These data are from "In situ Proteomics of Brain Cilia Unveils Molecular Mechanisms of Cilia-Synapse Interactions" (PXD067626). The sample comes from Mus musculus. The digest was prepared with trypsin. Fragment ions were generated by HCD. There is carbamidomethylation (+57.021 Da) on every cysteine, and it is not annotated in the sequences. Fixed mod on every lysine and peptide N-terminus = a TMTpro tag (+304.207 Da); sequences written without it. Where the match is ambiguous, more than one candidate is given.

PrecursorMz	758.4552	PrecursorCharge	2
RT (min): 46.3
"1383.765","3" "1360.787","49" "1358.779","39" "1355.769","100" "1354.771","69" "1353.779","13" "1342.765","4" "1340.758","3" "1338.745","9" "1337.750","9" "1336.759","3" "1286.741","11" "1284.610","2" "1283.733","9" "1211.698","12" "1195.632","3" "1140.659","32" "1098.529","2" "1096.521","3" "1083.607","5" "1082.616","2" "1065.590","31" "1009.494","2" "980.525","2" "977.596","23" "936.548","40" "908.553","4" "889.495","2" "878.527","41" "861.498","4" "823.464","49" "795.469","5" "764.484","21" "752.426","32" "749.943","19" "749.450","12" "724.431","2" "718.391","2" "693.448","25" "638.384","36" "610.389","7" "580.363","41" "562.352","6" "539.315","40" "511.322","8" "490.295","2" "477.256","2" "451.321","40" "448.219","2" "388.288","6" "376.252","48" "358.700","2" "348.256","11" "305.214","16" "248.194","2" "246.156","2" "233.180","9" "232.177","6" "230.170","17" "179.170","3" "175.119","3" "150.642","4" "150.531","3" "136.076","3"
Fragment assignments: [(136.076, "imm Y"), (305.214, "intact tag"), (348.256, "a1"), (376.252, "b1"), (448.219, "YVNA internal"), (451.321, "y1"), (511.322, "a2"), (539.315, "b2"), (562.352, "y2-H2O"), (580.363, "y2"), (610.389, "a3"), (638.384, "b3"), (693.448, "y3"), (724.431, "a4"), (749.450, "prec-H2O^2"), (749.943, "prec-NH3^2"), (752.426, "b4"), (764.484, "y4"), (795.469, "a5"), (823.464, "b5"), (861.498, "y5-NH3"), (878.527, "y5"), (908.553, "a6"), (936.548, "b6"), (977.596, "y6"), (1065.590, "b7"), (1140.659, "y7")]
ID: AYVNAIEK
Confidence in the match: confident
Molecular formula: C57[13C]14H116N12[15N]4O19
Monoisotopic mass: 1514.8954 Da
Bonds covered: 7 of 7
Protein: Glutamate dehydrogenase 1, mitochondrial (Glud1, P26443)
Position in protein: 538-545